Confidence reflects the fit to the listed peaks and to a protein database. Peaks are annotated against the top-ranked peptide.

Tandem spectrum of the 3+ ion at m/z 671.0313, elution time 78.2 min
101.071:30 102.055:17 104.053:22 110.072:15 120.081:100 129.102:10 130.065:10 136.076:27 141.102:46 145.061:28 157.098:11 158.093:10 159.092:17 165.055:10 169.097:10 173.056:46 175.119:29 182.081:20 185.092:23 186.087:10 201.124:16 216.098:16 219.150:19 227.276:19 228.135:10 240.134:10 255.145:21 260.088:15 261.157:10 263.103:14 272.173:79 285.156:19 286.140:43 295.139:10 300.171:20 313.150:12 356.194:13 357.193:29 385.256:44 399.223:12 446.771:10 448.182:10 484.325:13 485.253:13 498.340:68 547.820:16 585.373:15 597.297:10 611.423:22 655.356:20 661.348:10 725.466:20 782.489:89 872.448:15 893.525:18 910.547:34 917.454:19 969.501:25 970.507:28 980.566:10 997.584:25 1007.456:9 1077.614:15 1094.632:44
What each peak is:
- y1, 175.119
- y2, 272.173
- y3, 385.256
- y4, 498.340
- y5, 611.423
- y6, 725.466
- y7, 782.489
- y8, 910.547
- y9, 997.584
- y10, 1094.632
- y10 2+, 547.820
- b2, 300.171
- b3, 357.193
- b6, 655.356
- b8, 917.454
- y1-NH3, 158.093
- y2-NH3, 255.145
- y8-NH3, 893.525
- y10-NH3, 1077.614
- PS-CO internal, 157.098
- PS internal, 185.092
- NA internal, 186.087
- SQ internal, 216.098
- LN internal, 228.135
- FD internal, 263.103
- GLN internal, 285.156
- PSQ-H2O internal, 295.139
- PSQ internal, 313.150
- GLNA internal, 356.194
- NAFD internal, 448.182
- PSQGNL internal, 597.297
- Imm-Q, 101.071
- Imm-F, 120.081
- Imm-W, 159.092
Peptide candidates:
1. IWGLNAFDPSQGNLLLPR | high
Chemical formula: C93H143N25O25
Monoisotopic mass: 2010.0687 Da
Matched intensity: 63%
Bonds covered: 13 of 17
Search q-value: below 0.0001
Neutral mass: 2010.072 Da
Order taken from the database: I1-W2, L4-A6, F7-D8

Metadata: The digest was prepared with trypsin. Fragmentation mode: HCD.